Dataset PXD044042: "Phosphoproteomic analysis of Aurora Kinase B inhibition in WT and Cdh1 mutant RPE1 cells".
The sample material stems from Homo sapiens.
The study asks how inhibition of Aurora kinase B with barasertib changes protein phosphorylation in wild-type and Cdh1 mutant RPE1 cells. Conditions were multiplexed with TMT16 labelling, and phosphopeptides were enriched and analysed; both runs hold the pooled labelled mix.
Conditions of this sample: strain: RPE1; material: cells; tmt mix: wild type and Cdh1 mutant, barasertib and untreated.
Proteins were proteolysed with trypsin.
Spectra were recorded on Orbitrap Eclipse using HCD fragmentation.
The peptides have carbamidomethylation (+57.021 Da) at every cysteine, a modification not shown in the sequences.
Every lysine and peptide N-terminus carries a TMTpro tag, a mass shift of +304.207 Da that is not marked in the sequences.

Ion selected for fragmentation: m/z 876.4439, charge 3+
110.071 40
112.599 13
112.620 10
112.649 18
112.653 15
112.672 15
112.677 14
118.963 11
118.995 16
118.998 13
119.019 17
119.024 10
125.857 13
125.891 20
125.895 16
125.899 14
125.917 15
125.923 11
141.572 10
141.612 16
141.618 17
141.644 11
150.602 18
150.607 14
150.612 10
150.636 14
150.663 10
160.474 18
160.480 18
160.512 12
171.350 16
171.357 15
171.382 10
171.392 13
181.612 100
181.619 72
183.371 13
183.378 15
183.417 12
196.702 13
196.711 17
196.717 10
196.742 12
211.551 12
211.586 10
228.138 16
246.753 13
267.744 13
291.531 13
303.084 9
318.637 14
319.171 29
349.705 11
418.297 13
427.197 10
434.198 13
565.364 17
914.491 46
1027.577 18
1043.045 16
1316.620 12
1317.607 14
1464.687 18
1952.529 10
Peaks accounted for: immonium H at 110.071; y3 at 319.171; b1 at 418.297; y4 at 434.198; b2 at 565.364; b5 at 914.491; b6 at 1027.577; y12 at 1316.620
Candidates:
- IFFSDIHFGNIQQINDDGSR [90%]
Mods: only the fixed ones | Molecular formula: C111[13C]7H176N30[15N]2O36 | Matched intensity: 17% | Backbone bonds with an ion: 7 of 19 | Protein match: Prolow-density lipoprotein receptor-related protein 1 (LRP1, Q07954) | Species: Homo sapiens | Order not fixed by the main ion series: F3-D5, H7-F8, G9-D16, G18-R20